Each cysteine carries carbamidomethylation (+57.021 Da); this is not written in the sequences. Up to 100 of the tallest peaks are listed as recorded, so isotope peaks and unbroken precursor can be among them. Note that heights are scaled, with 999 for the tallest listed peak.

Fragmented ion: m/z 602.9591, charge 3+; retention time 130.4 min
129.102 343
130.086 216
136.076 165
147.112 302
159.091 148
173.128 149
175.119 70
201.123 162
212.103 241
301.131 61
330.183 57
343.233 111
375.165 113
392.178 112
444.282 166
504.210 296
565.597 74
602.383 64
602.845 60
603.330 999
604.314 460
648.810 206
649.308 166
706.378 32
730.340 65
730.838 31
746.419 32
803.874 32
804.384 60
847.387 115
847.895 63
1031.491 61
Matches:
#1 LSFYHQGMHFDTPVK (0.99)
Mass error: -0.3 ppm; Bonds covered: 9 of 14; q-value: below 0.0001; Species: Pseudomonas putida
Assigned peaks: y1-H2O 129.102; y1-NH3 130.086; Y immonium 136.076; y1 147.112; a2 173.128; b2 201.123; internal YH 301.131; b3-H2O 330.183; y3 343.233; y4 444.282; y11++ 648.810; y11++ isotope 649.308; y6 706.378; y12++ 730.340; y12++ isotope 730.838; y13++ 803.874; y14++ 847.387; y14++ isotope 847.895; y9 1031.491

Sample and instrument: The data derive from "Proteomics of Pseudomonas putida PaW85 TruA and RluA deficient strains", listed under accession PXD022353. Origin (species): Pseudomonas putida KT2440. Experimental condition: strain: PaW85 (KT2440 isogenic); material: whole cells; genotype: wild type; medium: M9 glucose + casamino acids; time: mid-log phase. The protein sample was treated with trypsin for digestion. Instrument = LTQ Orbitrap XL.